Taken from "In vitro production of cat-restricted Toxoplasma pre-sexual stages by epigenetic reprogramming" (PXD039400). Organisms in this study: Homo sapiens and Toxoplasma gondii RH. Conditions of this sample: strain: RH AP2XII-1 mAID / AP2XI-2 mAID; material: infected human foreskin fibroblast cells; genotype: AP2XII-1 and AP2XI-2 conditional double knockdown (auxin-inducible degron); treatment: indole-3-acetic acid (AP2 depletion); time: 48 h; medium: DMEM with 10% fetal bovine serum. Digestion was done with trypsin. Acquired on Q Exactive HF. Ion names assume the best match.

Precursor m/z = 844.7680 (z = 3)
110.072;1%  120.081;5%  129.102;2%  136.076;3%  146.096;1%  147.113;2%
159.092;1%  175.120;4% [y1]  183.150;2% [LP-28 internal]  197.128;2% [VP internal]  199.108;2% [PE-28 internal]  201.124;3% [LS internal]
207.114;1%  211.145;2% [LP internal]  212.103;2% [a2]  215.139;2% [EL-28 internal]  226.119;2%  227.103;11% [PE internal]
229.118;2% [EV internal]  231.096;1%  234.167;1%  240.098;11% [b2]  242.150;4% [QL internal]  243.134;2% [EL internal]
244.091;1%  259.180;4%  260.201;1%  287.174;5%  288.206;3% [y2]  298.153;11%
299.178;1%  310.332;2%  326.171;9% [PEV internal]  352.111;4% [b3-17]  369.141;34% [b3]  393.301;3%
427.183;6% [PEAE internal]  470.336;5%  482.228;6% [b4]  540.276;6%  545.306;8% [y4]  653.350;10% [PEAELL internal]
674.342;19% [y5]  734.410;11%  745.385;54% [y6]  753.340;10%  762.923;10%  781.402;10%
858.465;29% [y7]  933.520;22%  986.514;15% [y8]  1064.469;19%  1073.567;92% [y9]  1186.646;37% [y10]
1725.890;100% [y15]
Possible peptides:
1. [Gln->pyro-Glu]-QQELPEVPEAELLSQLAEEQLR: 99%
Modifications: cyclisation to pyroglutamate on the N-terminus | Molecular formula: C110H178N28O40 | Theoretical neutral mass: 2531.2755 Da | Matched intensity: 76% | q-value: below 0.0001 | Species: Toxoplasma gondii | Observed mass: 2531.282 Da | Stretches of unproven order: Q1-Q2, P5-V7, P8-L12, E19-Q20